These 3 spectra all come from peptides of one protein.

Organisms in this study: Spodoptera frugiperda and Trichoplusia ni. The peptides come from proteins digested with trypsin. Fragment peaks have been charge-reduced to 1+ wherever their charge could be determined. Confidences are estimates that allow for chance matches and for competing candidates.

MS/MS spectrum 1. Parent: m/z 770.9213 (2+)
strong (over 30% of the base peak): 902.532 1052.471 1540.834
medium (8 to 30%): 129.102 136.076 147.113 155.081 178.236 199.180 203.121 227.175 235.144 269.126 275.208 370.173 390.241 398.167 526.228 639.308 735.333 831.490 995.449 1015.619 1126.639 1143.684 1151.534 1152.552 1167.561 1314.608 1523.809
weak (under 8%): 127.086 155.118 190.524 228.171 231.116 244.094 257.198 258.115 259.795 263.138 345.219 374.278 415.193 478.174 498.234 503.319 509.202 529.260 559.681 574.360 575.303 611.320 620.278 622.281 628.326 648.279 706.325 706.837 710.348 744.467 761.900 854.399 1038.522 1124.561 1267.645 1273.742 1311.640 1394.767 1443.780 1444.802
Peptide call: PGNEQLASGLAEVKK
Certainty: confident, 99%
Alternatives: none in contention
Annotation: y1 = 147.113 | y2 = 275.208 | y3 = 374.278 | y4 = 503.319 | y5 = 574.360 | y7 = 744.467 | y8 = 831.490 | y9 = 902.532 | y10 = 1015.619 | y11 = 1143.684 | y14 = 1443.780 | b2 = 155.081 | b3 = 269.126 | b4 = 398.167 | b5 = 526.228 | b6 = 639.308 | b7 = 710.348 | b9 = 854.399 | b11 = 1038.522 | b12 = 1167.561 | y1-H2O = 129.102 | y2-H2O = 257.198 | y11-NH3 = 1126.639 | b5-NH3 = 509.202 | b6-NH3 = 622.281 | a2 = 127.086 | a4 = 370.173 | a5 = 498.234 | precursor = 1540.834

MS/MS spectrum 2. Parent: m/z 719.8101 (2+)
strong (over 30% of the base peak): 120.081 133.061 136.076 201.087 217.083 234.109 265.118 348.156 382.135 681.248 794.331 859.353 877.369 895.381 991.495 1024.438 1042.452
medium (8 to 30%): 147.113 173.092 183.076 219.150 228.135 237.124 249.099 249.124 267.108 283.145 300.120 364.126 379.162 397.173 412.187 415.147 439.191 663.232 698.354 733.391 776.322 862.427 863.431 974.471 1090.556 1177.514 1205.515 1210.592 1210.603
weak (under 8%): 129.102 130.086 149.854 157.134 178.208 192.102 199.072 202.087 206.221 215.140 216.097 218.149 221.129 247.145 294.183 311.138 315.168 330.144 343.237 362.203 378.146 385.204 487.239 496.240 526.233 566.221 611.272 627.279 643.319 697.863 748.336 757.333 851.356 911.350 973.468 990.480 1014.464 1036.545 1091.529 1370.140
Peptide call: EHDPSDITFYTN
Certainty: confident, 99%
Alternatives: none in contention
Annotation: y1 = 133.061 | y2 = 234.109 | y3 = 397.173 | b2 = 267.108 | b3 = 382.135 | b5 = 566.221 | b6 = 681.248 | b7 = 794.331 | b8 = 895.381 | b9 = 1042.452 | b10 = 1205.515 | y2-H2O = 216.097 | y2-NH3 = 217.083 | y3-H2O = 379.162 | y4-H2O = 526.233 | y5-H2O = 627.279 | b2-H2O = 249.099 | b3-H2O = 364.126 | b6-H2O = 663.232 | b7-H2O = 776.322 | b8-H2O = 877.369 | b8-H2O++ = 439.191 | b9-H2O = 1024.438 | a10 = 1177.514 | internal IT = 215.140 | internal TF-CO = 221.129 | internal YT-CO = 237.124 | internal TF = 249.124 | internal YT = 265.118 | internal FY-CO = 283.145 | internal DPS = 300.120 | internal FY = 311.138 | internal TFY = 412.187 | internal DPSD = 415.147 | imm(F) = 120.081 | imm(Y) = 136.076

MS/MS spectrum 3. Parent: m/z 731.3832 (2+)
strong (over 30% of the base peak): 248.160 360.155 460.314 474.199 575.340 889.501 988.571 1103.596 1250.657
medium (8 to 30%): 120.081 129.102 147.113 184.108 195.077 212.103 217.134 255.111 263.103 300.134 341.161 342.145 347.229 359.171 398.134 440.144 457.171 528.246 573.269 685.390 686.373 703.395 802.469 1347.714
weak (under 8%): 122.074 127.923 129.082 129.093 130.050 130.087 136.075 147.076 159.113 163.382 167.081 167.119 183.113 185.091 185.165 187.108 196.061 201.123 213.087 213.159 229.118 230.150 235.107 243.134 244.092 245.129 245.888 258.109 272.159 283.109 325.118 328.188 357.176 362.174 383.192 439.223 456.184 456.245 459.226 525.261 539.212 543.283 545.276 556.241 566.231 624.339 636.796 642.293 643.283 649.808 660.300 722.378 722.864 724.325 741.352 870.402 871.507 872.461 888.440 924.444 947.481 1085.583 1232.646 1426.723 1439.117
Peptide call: NPFDVSVQN(+0.98)LVTK
Certainty: confident, 99%
Alternatives: none in contention
Annotation: y1 = 147.113 | y2 = 248.160 | y3 = 347.229 | y4 = 460.314 | y5 = 575.340 | y6 = 703.395 | y7 = 802.469 | y8 = 889.501 | y9 = 988.571 | y10 = 1103.596 | y11 = 1250.657 | y12 = 1347.714 | b2 = 212.103 | b3 = 359.171 | b4 = 474.199 | b5 = 573.269 | b6 = 660.300 | y1-H2O = 129.102 | y1-NH3 = 130.087 | y2-H2O = 230.150 | y6-H2O = 685.390 | y6-NH3 = 686.373 | y10-H2O = 1085.583 | y11-H2O = 1232.646 | b2-NH3 = 195.077 | b3-H2O = 341.161 | b3-NH3 = 342.145 | b4-H2O = 456.184 | b4-NH3 = 457.171 | b5-NH3 = 556.241 | b6-H2O = 642.293 | b7-H2O = 741.352 | b8-NH3 = 870.402 | a2 = 184.108 | a5 = 545.276 | precursor-H2O++ = 722.378 | precursor-NH3++ = 722.864 | internal VS-CO = 159.113 | internal VT-H2O = 183.113 | internal LV-CO = 185.165 | internal VS = 187.108 | internal VT = 201.123 | internal LV = 213.159 | internal PF-CO = 217.134 | internal N(+0.98)L = 229.118 | internal FD-CO = 235.107 | internal QN(+0.98) = 244.092 | internal PF = 245.129 | internal FD = 263.103 | internal N(+0.98)LV = 328.188 | internal QN(+0.98)L = 357.176 | internal PFD = 360.155 | internal FDV = 362.174 | internal VQN(+0.98)L = 456.245 | internal PFDV = 459.226 | imm(F) = 120.081

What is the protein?
Stress-induced-phosphoprotein 1 (LOC113497453, A0A7E5VWU5, Trichoplusia ni).

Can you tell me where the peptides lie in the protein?
PGNEQLASGLAEVKK (103-117), NPFDVSVQNLVTK (158-170), EHDPSDITFYTN (255-266).

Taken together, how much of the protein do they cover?
40 of 542 residues, which is 7%.